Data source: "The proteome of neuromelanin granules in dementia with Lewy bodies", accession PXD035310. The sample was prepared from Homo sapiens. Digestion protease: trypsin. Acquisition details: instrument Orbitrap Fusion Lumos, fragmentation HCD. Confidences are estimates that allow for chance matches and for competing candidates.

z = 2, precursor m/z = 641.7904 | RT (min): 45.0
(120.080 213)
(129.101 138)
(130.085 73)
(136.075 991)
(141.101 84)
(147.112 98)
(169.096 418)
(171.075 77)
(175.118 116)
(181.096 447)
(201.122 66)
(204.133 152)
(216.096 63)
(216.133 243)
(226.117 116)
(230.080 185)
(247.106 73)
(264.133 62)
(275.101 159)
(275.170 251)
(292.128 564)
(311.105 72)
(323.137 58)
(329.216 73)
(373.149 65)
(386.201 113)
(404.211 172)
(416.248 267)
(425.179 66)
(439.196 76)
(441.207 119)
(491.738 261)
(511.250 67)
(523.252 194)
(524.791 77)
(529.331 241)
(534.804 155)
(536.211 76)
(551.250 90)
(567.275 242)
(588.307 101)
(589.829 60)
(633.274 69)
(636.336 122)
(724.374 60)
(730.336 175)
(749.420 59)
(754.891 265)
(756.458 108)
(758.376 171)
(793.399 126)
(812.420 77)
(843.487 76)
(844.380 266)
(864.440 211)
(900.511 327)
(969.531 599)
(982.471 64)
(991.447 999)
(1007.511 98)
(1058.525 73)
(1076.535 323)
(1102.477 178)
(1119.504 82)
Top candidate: YQFNYYE[Carbamidomethyl]AK 0.50
Measured neutral mass: 1281.566 Da
Fragment matches: {"imm F": 120.080, "y_1-H2O": 129.101, "y_1-NH3": 130.085, "imm Y": 136.075, "y_1": 147.112, "y_2-NH3": 201.122, "a_2": 264.133, "b_2-NH3": 275.101, "b_2": 292.128, "y_3-H2O": 386.201, "y_3": 404.211, "int. FNY": 425.179, "b_3": 439.196, "b_4-NH3": 536.211, "y_8-H2O^2+": 551.250, "y_4": 567.275, "precursor-NH3^2+": 633.274, "y_5": 730.336, "y_6": 844.380, "y_7": 991.447, "y_8-NH3": 1102.477, "y_8": 1119.504}